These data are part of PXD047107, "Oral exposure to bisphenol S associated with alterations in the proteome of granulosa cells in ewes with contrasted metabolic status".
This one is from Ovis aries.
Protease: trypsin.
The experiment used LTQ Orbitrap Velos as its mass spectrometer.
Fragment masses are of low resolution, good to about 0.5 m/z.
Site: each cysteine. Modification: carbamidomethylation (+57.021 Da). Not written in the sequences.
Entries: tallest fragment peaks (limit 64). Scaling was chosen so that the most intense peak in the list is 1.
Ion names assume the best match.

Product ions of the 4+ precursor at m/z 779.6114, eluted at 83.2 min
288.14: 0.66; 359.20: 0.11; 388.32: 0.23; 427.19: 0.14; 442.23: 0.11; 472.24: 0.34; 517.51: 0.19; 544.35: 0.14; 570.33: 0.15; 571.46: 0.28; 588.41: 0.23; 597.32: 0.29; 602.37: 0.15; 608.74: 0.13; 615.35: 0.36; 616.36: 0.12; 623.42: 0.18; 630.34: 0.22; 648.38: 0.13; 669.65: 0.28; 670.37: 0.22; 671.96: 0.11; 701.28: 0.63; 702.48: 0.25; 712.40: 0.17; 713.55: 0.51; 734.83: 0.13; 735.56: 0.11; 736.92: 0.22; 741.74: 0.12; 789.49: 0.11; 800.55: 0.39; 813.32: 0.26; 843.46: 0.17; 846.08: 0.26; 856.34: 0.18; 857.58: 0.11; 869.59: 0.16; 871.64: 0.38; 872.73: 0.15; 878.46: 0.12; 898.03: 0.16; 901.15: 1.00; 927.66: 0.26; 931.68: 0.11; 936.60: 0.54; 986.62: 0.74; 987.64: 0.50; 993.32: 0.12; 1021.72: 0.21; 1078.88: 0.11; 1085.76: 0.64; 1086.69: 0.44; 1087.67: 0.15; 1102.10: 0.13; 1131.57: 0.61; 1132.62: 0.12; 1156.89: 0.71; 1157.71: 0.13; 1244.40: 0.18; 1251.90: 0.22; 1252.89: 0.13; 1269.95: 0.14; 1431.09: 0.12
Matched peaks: 901.15: y_15++, 288.14: y_2, 1131.57: b_10, 936.60: y_16++, 713.55: y_12++, 615.35: b_5, 597.32: b_5-H2O, 813.32: b_7, 846.08: b_15++, 927.66: y_16-H2O++, 1021.72: y_18++, 1244.40: b_11, 712.40: b_6, 843.46: y_14++, 993.32: y_17++, 1132.62: b_10 13C, 616.36: b_5 13C, 789.49: b_14++
Match: FGSYCPTTCGIADFLSNYQTSVDKDLR (0.90)
Monoisotopic mass: 3114.4063 Da | Mass error: +3.3 ppm | Intensity explained: 36% | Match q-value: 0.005 | Organism: Ovis aries | Measured neutral mass: 3114.416 Da | Order taken from the database: F1-C5, T8-C9, S16-D25, L26-R27